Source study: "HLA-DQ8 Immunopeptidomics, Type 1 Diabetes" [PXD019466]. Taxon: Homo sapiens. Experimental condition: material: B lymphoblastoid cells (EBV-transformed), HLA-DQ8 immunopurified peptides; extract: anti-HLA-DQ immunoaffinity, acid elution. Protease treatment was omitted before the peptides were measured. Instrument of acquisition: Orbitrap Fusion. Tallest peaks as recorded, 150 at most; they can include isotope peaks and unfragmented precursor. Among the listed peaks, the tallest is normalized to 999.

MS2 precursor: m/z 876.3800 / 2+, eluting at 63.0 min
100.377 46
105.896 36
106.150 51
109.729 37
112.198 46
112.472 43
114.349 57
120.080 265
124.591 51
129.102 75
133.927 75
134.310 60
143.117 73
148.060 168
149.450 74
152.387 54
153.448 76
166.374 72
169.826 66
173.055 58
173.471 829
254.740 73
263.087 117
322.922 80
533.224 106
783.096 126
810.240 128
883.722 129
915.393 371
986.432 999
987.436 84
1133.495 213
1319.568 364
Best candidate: SASDVHGNFAFEGIGDE
Estimated probability: 90%
Modifications: none
Precursor error: +1.1 ppm
Explained intensity: 52%
Cleavages seen: 6 of 16
From protein: Sorting nexin-17 (SNX17, Q15036)
Labelled peaks: 148.060 y1+, 263.087 y2+, 915.393 b9+, 986.432 b10+, 1133.495 b11+, 1319.568 b13+, 173.055 int. GD, 120.080 imm. F, 987.436 b10+ isotope